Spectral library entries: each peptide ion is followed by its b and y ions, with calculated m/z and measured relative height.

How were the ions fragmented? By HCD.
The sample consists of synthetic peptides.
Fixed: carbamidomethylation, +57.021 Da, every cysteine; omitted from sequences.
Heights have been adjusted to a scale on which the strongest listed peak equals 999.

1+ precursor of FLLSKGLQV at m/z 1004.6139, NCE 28
261.1598 462 b2
374.2438 252 b3
461.2758 322 b4
544.3453 640 y5
589.3708 303 b5
631.3774 678 y6
646.3923 567 b6
744.4614 361 y7
759.4763 999 b7
887.5349 765 b8

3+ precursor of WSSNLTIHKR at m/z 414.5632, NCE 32
175.1190 610 y1
220.6400 270 y3++
274.1186 35 b2
277.1821 95 y4++
303.2139 364 y2
327.7059 137 y5++
384.2480 156 y6++
440.2728 955 y3
441.2694 342 y7++
484.7854 164 y8++
528.3015 288 y9++
553.3569 716 y4
654.4045 999 y5
767.4886 240 y6
881.5316 137 y7
968.5636 11 y8

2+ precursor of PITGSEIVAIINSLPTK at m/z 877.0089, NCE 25
147.1128 37 y1
211.1441 394 b2
248.1605 10 y2
312.1918 260 b3
345.2133 873 y3
369.2133 105 b4
456.2453 138 b5
458.2973 160 y4
545.3293 95 y5
585.2878 417 b6
659.3723 321 y6
698.3719 627 b7
771.9405 165 y15++
772.4564 600 y7
797.4404 548 b8
828.4825 47 y16++
868.4775 713 b9
885.5404 510 y8
956.5775 999 y9
981.5615 365 b10
1055.6459 960 y10
1094.6456 205 b11
1168.7300 454 y11
1208.6885 49 b12
1295.7206 122 b13
1297.7726 246 y12
1384.8046 186 y13
1408.8046 174 b14
1441.8260 301 y14
1542.8738 816 y15
1655.9578 29 y16

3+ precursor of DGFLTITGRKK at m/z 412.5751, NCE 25
147.1128 36 y1
173.0557 122 b2
244.6688 6 y4++
275.2078 7 y2
295.1927 55 y5++
320.1241 114 b3
351.7347 166 y6++
402.2585 769 y7++
431.3089 2 y3
433.2082 7 b4
458.8005 999 y8++
488.3304 47 y4
532.3348 256 y9++
534.2559 3 b5
560.8455 104 y10++
589.3780 153 y5
702.4621 56 y6
803.5098 41 y7
916.5938 2 y8

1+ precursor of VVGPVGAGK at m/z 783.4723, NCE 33
147.1128 37 y1
199.1441 22 b2
204.1343 115 y2
256.1656 65 b3
275.1714 113 y3
332.1928 659 y4
353.2183 140 b4
431.2613 53 y5
452.2867 44 b5
509.3082 57 b6
528.3140 476 y6
580.3453 107 b7
585.3355 999 y7
637.3668 32 b8
684.4039 153 y8

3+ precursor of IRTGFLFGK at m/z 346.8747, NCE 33
147.1128 721 y1
176.1050 66 y3++
186.1237 248 b3++
204.1343 999 y2
270.1924 84 b2
351.2027 688 y3
428.2616 340 b4
464.2867 151 y4
575.3300 631 b5

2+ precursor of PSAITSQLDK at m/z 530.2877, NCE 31
147.1128 273 y1
185.0921 519 b2
256.1292 484 b3
262.1397 134 y2
369.2133 142 b4
375.2238 165 y3
470.2609 49 b5
503.2824 96 y4
557.2930 51 b6
590.3144 202 y5
685.3515 87 b7
691.3621 819 y6
804.4462 405 y7
875.4833 764 y8
913.4625 93 b9
962.5153 999 y9

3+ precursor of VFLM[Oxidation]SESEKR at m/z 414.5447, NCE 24
152.1106 2 y2++
175.1190 24 y1
247.1441 128 b2
260.1479 15 y4++
303.2139 61 y2
360.2282 7 b3
368.1852 39 y6++
432.2565 9 y3
441.7029 244 y7++
498.2449 999 y8++
507.2636 2 b4
519.2885 57 y4
571.7792 697 y9++
648.3311 29 y5
735.3632 221 y6
882.3986 73 y7